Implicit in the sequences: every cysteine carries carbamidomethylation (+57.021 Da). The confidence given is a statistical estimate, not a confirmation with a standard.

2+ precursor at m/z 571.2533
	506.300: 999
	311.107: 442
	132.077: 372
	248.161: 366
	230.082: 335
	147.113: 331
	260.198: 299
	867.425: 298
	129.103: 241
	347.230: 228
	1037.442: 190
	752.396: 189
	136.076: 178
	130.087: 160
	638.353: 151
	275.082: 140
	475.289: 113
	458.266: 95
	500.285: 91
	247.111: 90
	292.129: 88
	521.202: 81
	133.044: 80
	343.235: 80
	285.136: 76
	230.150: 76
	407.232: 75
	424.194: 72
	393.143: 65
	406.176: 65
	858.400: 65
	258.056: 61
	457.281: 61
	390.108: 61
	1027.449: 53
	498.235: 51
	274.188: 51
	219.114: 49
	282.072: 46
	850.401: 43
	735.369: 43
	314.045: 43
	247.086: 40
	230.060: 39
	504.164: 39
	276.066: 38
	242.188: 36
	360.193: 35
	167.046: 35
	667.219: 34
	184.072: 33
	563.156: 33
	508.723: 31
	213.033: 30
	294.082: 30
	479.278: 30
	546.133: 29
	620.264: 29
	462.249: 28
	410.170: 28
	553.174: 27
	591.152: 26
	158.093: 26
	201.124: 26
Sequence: NCDNYQVTK
P(correct): 0.99
Mods: only the fixed ones
Molecular formula: C46H72N14O18S
Theoretical neutral mass: 1140.4870 Da
Error: +4.4 ppm
Share of listed intensity explained: 44%
Cleavages seen: 8 of 8
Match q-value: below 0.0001
Observed mass: 1140.492 Da
Assignments: 147.113 y1; 248.161 y2; 347.230 y3; 475.289 y4; 638.353 y5; 752.396 y6; 867.425 y7; 1027.449 y8; 275.082 b2; 390.108 b3; 667.219 b5; 129.103 y1-H2O; 130.087 y1-NH3; 230.150 y2-H2O; 457.281 y4-H2O; 458.266 y4-NH3; 735.369 y6-NH3; 850.401 y7-NH3; 258.056 b2-NH3; 247.086 a2; 393.143 int(DNY); 406.176 int(NYQ); 521.202 int(DNYQ); 553.174 int(CDNY); 133.044 C(cam) immonium; 136.076 Y immonium

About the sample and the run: Species: Arabidopsis thaliana. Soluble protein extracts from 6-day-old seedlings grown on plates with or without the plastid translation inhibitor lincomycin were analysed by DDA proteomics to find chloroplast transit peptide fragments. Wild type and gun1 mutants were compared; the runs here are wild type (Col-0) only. Recorded for this sample: strain: Col-0; genotype: wild type; material: seedlings (cotyledons); treatment: none (no lincomycin); time: 6 days after sowing; extract: soluble protein fraction. Protease used: trypsin. Analysis was carried out on Q Exactive.